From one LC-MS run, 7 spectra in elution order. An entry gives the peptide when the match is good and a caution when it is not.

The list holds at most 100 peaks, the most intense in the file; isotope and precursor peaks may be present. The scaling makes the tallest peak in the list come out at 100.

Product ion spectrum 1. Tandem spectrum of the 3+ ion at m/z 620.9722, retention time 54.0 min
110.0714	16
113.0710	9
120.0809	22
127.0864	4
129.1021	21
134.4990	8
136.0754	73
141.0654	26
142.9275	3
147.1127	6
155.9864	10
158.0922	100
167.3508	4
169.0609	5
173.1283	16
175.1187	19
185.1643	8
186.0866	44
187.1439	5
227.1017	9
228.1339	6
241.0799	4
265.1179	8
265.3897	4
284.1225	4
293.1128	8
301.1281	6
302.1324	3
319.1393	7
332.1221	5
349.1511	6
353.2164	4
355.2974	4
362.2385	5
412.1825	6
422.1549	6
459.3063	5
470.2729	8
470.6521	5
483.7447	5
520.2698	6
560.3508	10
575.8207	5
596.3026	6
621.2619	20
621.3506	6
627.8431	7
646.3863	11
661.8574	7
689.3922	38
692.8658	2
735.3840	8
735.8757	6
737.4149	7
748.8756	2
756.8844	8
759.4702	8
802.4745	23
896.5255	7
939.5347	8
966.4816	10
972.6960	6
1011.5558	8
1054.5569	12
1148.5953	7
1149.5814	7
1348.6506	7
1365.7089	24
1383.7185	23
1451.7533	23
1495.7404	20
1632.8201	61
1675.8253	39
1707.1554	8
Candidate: NAYEESLDHLETLK[Carbamyl]R
P(correct): 0.90
Theoretical neutral mass: 1859.9014 Da | Bonds covered: 11 of 14 | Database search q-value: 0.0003 | Protein match: Myosin-1 (Myh1, Q5SX40) | Species: Mus musculus | Stretches of unproven order: N1-A2, S6-L7, L13-K14
Fragment ions: 110.0714 [immonium H] | 136.0754 [immonium Y] | 158.0922 [a2] | 169.0609 [b2-NH3] | 175.1187 [y1] | 186.0866 [b2] | 265.1179 [internal-YE-CO] | 293.1128 [internal-YE] | 332.1221 [b3-NH3] | 349.1511 [b3] | 422.1549 [internal-YEE] | 459.3063 [y3] | 470.2729 [y7 2+] | 560.3508 [y4] | 627.8431 [y10 2+] | 689.3922 [y5] | 756.8844 [y12 2+] | 802.4745 [y6] | 939.5347 [y7] | 1054.5569 [y8] | 1365.7089 [y11-H2O] | 1383.7185 [y11] | 1495.7404 [y12-NH3] | 1675.8253 [y13]

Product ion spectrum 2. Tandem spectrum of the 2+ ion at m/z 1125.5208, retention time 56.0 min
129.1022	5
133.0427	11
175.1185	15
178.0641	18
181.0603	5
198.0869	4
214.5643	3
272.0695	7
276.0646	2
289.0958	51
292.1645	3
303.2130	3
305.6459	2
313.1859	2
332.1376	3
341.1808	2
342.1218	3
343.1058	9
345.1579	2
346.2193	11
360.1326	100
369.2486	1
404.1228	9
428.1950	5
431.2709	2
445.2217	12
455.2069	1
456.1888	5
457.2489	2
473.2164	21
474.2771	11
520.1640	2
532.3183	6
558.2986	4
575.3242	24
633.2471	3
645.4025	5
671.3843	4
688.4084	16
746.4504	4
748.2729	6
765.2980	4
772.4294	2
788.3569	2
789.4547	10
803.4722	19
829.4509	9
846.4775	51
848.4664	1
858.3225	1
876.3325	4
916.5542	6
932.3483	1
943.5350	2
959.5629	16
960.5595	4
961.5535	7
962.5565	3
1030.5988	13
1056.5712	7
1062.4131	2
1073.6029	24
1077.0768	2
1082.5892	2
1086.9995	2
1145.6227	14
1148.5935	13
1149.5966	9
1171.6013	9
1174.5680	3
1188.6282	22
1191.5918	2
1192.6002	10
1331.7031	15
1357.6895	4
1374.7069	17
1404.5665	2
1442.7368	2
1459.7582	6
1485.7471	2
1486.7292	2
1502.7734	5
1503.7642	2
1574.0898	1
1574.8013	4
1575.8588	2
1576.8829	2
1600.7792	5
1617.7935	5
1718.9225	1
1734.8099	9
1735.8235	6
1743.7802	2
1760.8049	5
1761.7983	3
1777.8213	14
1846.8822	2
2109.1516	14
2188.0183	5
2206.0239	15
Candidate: C[Carbamidomethyl]QAIC[Carbamidomethyl]DQWDNLGTLTQK[Carbamyl]R
P(correct): 0.90
Theoretical neutral mass: 2249.0317 Da | Bonds covered: 16 of 17 | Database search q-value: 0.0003 | Protein match: Alpha-actinin-3 (Actn3, O88990) | Species: Mus musculus | Stretches of unproven order: C1-Q2
Fragment ions: 133.0427 [a1] | 175.1185 [y1] | 272.0695 [b2-NH3] | 276.0646 [internal-C[Carbamidomethyl]D] | 289.0958 [b2] | 313.1859 [internal-QAI] | 332.1376 [a3] | 342.1218 [b3-H2O] | 343.1058 [b3-NH3] | 345.1579 [internal-AIC[Carbamidomethyl]] | 346.2193 [y2] | 360.1326 [b3] | 404.1228 [internal-C[Carbamidomethyl]DQ] | 445.2217 [a4] | 455.2069 [b4-H2O] | 456.1888 [b4-NH3] | 457.2489 [y3-NH3] | 473.2164 [b4] | 474.2771 [y3] | 558.2986 [y4-NH3] | 575.3242 [y4] | 633.2471 [b5] | 671.3843 [y5-NH3] | 688.4084 [y5] | 748.2729 [b6] | 772.4294 [y6-NH3] | 789.4547 [y6] | 829.4509 [y7-NH3] | 846.4775 [y7] | 858.3225 [b7-H2O] | 876.3325 [b7] | 959.5629 [y8] | 960.5595 [y8 isotope] | 1056.5712 [y9-NH3] | 1062.4131 [b8] | 1073.6029 [y9] | 1171.6013 [y10-NH3] | 1188.6282 [y10] | 1357.6895 [y11-NH3] | 1374.7069 [y11] | 1404.5665 [b11] | 1485.7471 [y12-NH3] | 1502.7734 [y12] | 1503.7642 [y12 isotope] | 1600.7792 [y13-NH3] | 1617.7935 [y13] | 1760.8049 [y14-NH3] | 1761.7983 [y14-NH3 isotope] | 1777.8213 [y14]

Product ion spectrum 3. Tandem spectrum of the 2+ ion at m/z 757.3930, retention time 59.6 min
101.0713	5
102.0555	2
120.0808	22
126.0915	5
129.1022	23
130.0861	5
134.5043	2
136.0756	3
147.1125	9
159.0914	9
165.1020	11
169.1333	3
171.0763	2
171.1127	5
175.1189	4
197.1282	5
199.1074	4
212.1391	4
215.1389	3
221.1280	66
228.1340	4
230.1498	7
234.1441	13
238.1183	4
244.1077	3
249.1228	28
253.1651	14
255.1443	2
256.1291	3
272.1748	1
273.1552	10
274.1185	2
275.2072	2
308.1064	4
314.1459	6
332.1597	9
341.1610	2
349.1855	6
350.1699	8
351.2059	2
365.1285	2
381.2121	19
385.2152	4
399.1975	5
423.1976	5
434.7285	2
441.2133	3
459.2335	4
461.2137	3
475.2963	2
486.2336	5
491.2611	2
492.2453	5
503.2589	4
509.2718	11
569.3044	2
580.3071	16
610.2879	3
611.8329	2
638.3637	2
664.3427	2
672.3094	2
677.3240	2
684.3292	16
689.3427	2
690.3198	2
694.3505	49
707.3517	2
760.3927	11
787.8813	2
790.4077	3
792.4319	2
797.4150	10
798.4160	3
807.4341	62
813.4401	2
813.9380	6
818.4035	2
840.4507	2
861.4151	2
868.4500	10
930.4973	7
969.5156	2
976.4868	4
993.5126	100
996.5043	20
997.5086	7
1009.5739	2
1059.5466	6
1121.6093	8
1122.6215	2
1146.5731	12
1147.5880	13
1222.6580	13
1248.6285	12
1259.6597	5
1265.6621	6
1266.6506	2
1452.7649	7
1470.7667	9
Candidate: TFTK[Carbamyl]WINAQFSK
P(correct): 0.90
Theoretical neutral mass: 1512.7725 Da | Bonds covered: 10 of 11 | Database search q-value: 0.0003 | Protein match: Dystrophin (Dmd, P11531) | Species: Mus musculus | Stretches of unproven order: T1-F2
Fragment ions: 101.0713 [immonium Q] | 120.0808 [immonium F] | 129.1022 [y1-H2O] | 130.0861 [y1-NH3] | 147.1125 [y1] | 159.0914 [immonium W] | 221.1280 [a2] | 228.1340 [internal-IN] | 234.1441 [y2] | 249.1228 [b2] | 255.1443 [internal-TK[Carbamyl]-H2O] | 273.1552 [internal-TK[Carbamyl]] | 314.1459 [internal-NAQ] | 332.1597 [b3-H2O] | 350.1699 [b3] | 381.2121 [y3] | 459.2335 [internal-TK[Carbamyl]W] | 461.2137 [internal-NAQF] | 491.2611 [y4-H2O] | 492.2453 [y4-NH3] | 503.2589 [b8 2+] | 509.2718 [y4] | 580.3071 [y5] | 677.3240 [y6-NH3] | 689.3427 [b5-H2O] | 690.3198 [b5-NH3] | 694.3505 [y6] | 707.3517 [b5] | 790.4077 [y7-NH3] | 807.4341 [y7] | 976.4868 [y8-NH3] | 993.5126 [y8] | 1147.5880 [y9-NH3] | 1248.6285 [y10-NH3] | 1265.6621 [y10]

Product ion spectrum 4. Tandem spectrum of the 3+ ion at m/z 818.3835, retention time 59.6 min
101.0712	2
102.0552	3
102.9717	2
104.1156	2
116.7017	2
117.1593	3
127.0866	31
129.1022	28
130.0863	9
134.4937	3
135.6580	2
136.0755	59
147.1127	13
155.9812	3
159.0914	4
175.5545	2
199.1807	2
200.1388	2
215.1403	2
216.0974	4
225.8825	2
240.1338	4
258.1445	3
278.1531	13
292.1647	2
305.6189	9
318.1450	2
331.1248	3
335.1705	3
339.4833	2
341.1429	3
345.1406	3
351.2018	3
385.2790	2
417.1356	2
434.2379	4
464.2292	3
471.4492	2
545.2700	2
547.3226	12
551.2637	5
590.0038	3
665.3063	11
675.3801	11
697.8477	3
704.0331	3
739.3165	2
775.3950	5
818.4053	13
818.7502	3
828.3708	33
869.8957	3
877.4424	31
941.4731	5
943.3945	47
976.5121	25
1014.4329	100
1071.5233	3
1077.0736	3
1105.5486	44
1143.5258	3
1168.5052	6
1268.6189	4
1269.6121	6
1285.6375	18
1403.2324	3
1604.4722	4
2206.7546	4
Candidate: KAYALQSDVEYK[Acetyl]ADYNSWMK picked at isotope +1
P(correct): 0.99
Theoretical neutral mass: 2451.1417 Da | Bonds covered: 16 of 19 | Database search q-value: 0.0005 | Protein match: Nebulin (Neb, A0A571BF58) | Species: Mus musculus | Stretches of unproven order: K1-A2, Y3-A4, S7-D8
Fragment ions: 101.0712 [immonium Q] | 102.0552 [immonium E] | 129.1022 [y1-H2O] | 130.0863 [y1-NH3] | 136.0755 [immonium Y] | 147.1127 [y1] | 159.0914 [immonium W] | 200.1388 [b2] | 216.0974 [internal-QS] | 278.1531 [y2] | 331.1248 [internal-QSD] | 434.2379 [b4] | 464.2292 [y3] | 547.3226 [b5] | 551.2637 [y4] | 665.3063 [y5] | 675.3801 [b6] | 828.3708 [y6] | 877.4424 [b8] | 943.3945 [y7] | 976.5121 [b9] | 1014.4329 [y8] | 1105.5486 [b10] | 1268.6189 [b11] | 1269.6121 [b11 isotope]

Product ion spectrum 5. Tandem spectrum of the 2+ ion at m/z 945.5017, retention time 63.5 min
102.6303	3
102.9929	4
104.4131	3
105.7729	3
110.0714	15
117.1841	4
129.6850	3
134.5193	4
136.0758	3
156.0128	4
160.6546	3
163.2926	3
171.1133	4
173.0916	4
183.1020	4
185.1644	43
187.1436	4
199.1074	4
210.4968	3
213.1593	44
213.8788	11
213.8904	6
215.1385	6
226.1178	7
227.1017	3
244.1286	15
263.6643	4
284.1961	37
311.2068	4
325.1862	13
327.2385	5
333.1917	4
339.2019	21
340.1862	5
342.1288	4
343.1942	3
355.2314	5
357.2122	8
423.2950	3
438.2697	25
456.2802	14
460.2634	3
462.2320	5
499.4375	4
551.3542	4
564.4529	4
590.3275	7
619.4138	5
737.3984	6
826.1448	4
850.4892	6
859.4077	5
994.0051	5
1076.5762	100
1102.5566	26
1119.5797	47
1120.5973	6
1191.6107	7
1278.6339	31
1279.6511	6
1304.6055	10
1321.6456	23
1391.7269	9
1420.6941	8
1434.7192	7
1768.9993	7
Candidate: unassigned

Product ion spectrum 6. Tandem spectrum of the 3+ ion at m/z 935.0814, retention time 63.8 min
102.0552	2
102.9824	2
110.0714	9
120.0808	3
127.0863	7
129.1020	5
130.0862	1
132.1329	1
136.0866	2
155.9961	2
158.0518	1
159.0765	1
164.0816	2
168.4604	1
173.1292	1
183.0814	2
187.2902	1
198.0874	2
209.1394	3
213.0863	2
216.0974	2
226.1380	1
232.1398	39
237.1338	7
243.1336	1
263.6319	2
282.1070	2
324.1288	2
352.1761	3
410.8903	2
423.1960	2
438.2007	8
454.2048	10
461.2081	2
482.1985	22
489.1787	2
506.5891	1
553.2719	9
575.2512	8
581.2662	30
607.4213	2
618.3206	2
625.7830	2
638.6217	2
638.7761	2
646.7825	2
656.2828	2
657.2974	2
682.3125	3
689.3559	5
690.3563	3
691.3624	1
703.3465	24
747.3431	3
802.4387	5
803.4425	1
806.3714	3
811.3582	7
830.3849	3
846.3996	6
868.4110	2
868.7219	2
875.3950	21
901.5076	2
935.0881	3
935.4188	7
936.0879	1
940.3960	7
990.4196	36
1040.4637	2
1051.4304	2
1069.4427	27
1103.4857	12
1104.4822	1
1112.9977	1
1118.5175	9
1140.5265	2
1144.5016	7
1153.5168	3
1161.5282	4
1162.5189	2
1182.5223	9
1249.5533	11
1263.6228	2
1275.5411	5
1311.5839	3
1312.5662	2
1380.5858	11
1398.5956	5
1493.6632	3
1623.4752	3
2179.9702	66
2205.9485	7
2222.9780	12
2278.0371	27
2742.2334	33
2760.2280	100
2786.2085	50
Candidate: ASGEHVTEEEIESLMK[Carbamyl]DGDKNNDGR
P(correct): 0.90
Theoretical neutral mass: 2802.2362 Da | Bonds covered: 19 of 24 | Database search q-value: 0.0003 | Protein match: Troponin C, skeletal muscle (Tnnc2, P20801) | Species: Mus musculus | Stretches of unproven order: A1-S2, E4-H5, G18-D19, N22-D23, G24-R25
Fragment ions: 102.0552 [immonium E] | 110.0714 [immonium H] | 159.0765 [b2] | 198.0874 [b3-H2O] | 209.1394 [internal-HV-CO] | 216.0974 [b3] | 232.1398 [y2] | 237.1338 [internal-HV] | 243.1336 [internal-EI] | 324.1288 [internal-GEH] | 352.1761 [y6 2+] | 423.1960 [internal-GEHV] | 438.2007 [y8 2+] | 454.2048 [a5] | 461.2081 [y4] | 482.1985 [b5] | 489.1787 [internal-TEEE] | 553.2719 [a6] | 575.2512 [y5] | 581.2662 [b6] | 646.7825 [y11 2+] | 656.2828 [b12 2+] | 682.3125 [b7] | 703.3465 [y6] | 747.3431 [b14-H2O 2+] | 811.3582 [b8] | 875.3950 [y8] | 935.0881 [p 3+] | 935.4188 [p 3+ isotope] | 940.3960 [b9] | 990.4196 [y9] | 1051.4304 [b10-H2O] | 1069.4427 [b10] | 1103.4857 [y19-NH3 2+] | 1144.5016 [y10-NH3] | 1161.5282 [y10] | 1182.5223 [b11] | 1275.5411 [y11-NH3] | 1380.5858 [b13-H2O] | 1398.5956 [b13] | 1493.6632 [b14-H2O] | 2205.9485 [y19-NH3] | 2222.9780 [y19]

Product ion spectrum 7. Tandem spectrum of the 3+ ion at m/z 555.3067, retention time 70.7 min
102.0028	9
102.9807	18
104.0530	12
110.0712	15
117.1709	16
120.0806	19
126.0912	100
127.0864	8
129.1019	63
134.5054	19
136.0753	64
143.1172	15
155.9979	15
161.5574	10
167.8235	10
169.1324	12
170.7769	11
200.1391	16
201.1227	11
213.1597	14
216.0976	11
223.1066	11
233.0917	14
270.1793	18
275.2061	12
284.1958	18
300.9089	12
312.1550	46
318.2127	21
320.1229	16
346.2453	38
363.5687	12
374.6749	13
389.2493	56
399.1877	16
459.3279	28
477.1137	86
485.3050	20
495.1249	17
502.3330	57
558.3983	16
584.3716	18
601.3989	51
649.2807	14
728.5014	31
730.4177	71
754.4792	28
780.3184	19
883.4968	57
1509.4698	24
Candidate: YSSPVDMLGIVLAK[Carbamyl]K
P(correct): 0.40
Lower-ranked matches: something unlisted (confidence 0.60)
Fragment ions: 104.0530 [immonium M] | 129.1019 [y1-H2O] | 136.0753 [immonium Y] | 223.1066 [a2] | 233.0917 [b2-H2O] | 270.1793 [internal-GIV] | 284.1958 [internal-LGI] | 312.1550 [internal-PVD] | 318.2127 [y2] | 320.1229 [b3-H2O] | 389.2493 [y3] | 399.1877 [internal-SPVD] | 485.3050 [y4-NH3] | 502.3330 [y4] | 584.3716 [y5-NH3] | 601.3989 [y5] | 649.2807 [b6] | 754.4792 [y7-NH3] | 780.3184 [b7]

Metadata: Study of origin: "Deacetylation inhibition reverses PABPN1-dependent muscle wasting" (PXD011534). This sample is of Mus musculus origin. The study asks how reduced PABPN1 levels cause muscle wasting by comparing proteome and acetylome of mouse muscles expressing shRNA against PABPN1 with control muscles. Acetylated peptides were enriched with anti-acetyl-lysine beads and analysed alongside total proteomes. The peptides come from proteins digested with trypsin. Instrument used: Q Exactive.